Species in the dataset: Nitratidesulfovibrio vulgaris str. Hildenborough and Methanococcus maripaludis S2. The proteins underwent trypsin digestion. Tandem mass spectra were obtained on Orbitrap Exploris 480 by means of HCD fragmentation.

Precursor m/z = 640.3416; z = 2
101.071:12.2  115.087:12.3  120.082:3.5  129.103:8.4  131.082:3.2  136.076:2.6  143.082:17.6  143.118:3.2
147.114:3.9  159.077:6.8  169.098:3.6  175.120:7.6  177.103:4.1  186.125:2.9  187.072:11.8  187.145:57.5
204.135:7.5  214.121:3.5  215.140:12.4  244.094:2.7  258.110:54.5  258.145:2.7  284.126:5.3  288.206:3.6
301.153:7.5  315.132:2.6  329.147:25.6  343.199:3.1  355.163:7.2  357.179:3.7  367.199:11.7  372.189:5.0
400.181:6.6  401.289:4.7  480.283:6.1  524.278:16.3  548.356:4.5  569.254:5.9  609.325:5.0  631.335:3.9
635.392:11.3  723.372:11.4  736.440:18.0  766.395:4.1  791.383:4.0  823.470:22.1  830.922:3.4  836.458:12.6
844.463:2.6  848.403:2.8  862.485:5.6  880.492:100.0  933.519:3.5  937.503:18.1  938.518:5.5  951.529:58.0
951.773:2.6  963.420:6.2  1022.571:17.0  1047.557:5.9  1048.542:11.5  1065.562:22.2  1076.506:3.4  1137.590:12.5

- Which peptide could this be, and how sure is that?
  AADAAGSTSFLIR (99%)

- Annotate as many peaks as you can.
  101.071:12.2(n/a)  115.087:12.3(a2)  120.082:3.5(immonium F)  129.103:8.4(n/a)  131.082:3.2(n/a)  136.076:2.6(n/a)  143.082:17.6(b2)  143.118:3.2(n/a)
147.114:3.9(n/a)  159.077:6.8(int. AD-CO)  169.098:3.6(n/a)  175.120:7.6(y1)  177.103:4.1(n/a)  186.125:2.9(n/a)  187.072:11.8(int. AD)  187.145:57.5(n/a)
204.135:7.5(n/a)  214.121:3.5(n/a)  215.140:12.4(n/a)  244.094:2.7(n/a)  258.110:54.5(b3)  258.145:2.7(n/a)  284.126:5.3(n/a)  288.206:3.6(y2)
301.153:7.5(a4)  315.132:2.6(int. DAAG)  329.147:25.6(b4)  343.199:3.1(n/a)  355.163:7.2(n/a)  357.179:3.7(n/a)  367.199:11.7(n/a)  372.189:5.0(a5)
400.181:6.6(b5)  401.289:4.7(y3)  480.283:6.1(n/a)  524.278:16.3(n/a)  548.356:4.5(y4)  569.254:5.9(n/a)  609.325:5.0(n/a)  631.335:3.9(prec-H2O 2+)
635.392:11.3(y5)  723.372:11.4(n/a)  736.440:18.0(y6)  766.395:4.1(n/a)  791.383:4.0(n/a)  823.470:22.1(y7)  830.922:3.4(n/a)  836.458:12.6(n/a)
844.463:2.6(n/a)  848.403:2.8(n/a)  862.485:5.6(y8-H2O)  880.492:100.0(y8)  933.519:3.5(y9-H2O)  937.503:18.1(n/a)  938.518:5.5(n/a)  951.529:58.0(y9)
951.773:2.6(n/a)  963.420:6.2(n/a)  1022.571:17.0(y10)  1047.557:5.9(n/a)  1048.542:11.5(n/a)  1065.562:22.2(n/a)  1076.506:3.4(n/a)  1137.590:12.5(y11)